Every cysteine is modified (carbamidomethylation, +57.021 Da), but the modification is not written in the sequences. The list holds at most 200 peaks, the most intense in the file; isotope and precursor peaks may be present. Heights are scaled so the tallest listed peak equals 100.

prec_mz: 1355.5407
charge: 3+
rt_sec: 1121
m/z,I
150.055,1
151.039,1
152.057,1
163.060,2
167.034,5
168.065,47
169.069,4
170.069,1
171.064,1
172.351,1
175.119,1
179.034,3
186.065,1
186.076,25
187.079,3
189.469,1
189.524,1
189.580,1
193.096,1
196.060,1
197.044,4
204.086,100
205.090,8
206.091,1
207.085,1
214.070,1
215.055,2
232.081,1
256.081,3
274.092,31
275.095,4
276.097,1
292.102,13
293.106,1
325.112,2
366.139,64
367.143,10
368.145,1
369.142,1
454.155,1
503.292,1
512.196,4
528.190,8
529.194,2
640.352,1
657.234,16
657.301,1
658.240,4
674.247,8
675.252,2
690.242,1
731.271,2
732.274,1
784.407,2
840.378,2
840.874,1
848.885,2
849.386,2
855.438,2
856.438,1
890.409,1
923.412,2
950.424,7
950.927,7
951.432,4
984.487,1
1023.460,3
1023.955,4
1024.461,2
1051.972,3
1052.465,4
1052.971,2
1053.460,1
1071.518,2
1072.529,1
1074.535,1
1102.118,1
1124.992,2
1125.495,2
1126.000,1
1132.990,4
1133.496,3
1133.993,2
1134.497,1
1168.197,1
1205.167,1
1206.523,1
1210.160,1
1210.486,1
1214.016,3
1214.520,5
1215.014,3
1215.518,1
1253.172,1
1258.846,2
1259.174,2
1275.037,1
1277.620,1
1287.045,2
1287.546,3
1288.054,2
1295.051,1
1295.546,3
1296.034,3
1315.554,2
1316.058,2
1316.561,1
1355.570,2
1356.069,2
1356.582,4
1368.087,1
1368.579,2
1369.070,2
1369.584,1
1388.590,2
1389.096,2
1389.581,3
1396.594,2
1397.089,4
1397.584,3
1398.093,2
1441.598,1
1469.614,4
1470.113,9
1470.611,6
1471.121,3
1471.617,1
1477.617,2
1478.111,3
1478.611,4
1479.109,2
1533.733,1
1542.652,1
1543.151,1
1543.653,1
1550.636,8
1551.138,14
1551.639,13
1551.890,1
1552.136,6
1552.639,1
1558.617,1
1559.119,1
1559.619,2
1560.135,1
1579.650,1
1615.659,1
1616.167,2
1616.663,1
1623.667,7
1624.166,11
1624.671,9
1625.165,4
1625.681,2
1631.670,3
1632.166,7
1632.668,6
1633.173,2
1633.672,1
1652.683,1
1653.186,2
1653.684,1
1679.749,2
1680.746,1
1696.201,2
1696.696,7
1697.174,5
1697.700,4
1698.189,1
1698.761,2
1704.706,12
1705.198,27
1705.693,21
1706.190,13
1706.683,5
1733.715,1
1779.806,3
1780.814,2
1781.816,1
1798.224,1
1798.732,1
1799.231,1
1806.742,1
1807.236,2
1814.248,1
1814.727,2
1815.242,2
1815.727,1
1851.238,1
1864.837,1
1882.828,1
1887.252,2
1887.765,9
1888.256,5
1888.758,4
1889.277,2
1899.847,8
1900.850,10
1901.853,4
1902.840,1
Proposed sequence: GYYNQSEGGSHTIQR carrying about 2368 Da of N-glycan of unsettled composition [0.90]
Precursor neutral mass: 4063.600 Da
Peak labels: 168.065 is oxonium HexNAc-2H2O; 169.069 is oxonium HexNAc-2H2O isotope; 175.119 is y1; 186.076 is oxonium HexNAc-H2O; 187.079 is oxonium HexNAc-H2O isotope; 204.086 is oxonium HexNAc; 205.090 is oxonium HexNAc isotope; 206.091 is oxonium HexNAc 2nd isotope; 274.092 is oxonium NeuAc-H2O; 275.095 is oxonium NeuAc-H2O isotope; 276.097 is oxonium NeuAc-H2O 2nd isotope; 292.102 is oxonium NeuAc; 293.106 is oxonium NeuAc isotope; 366.139 is oxonium HexHexNAc; 367.143 is oxonium HexHexNAc isotope; 368.145 is oxonium HexHexNAc 2nd isotope; 512.196 is oxonium HexHexNAcFuc; 528.190 is oxonium Hex2HexNAc; 529.194 is oxonium Hex2HexNAc isotope; 657.234 is oxonium HexHexNAcNeuAc; 658.240 is oxonium HexHexNAcNeuAc isotope; 848.885 is Y0++; 849.386 is Y0++ isotope; 855.438 is y8; 856.438 is y8 isotope; 950.424 is Y1++; 950.927 is Y1++ isotope; 951.432 is Y1++ 2nd isotope; 984.487 is y9; 1023.460 is Y1+Fuc++; 1023.955 is Y1+Fuc++ isotope; 1024.461 is Y1+Fuc++ 2nd isotope; 1051.972 is Y2++; 1052.465 is Y2++ isotope; 1052.971 is Y2++ 2nd isotope; 1071.518 is y10; 1072.529 is y10 isotope; 1124.992 is Y2+Fuc++; 1125.495 is Y2+Fuc++ isotope; 1126.000 is Y2+Fuc++ 2nd isotope; 1132.990 is Y3++; 1133.496 is Y3++ isotope; 1133.993 is Y3++ 2nd isotope; 1134.497 is Y3++ 3rd isotope; 1214.016 is Y4++; 1214.520 is Y4++ isotope; 1215.014 is Y4++ 2nd isotope; 1215.518 is Y4++ 3rd isotope; 1295.051 is Y5++; 1295.546 is Y5++ isotope; 1899.847 is Y1; 1900.850 is Y1 isotope; 1901.853 is Y1 2nd isotope

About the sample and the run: enzyme=trypsin. Fragment ions were generated by HCD.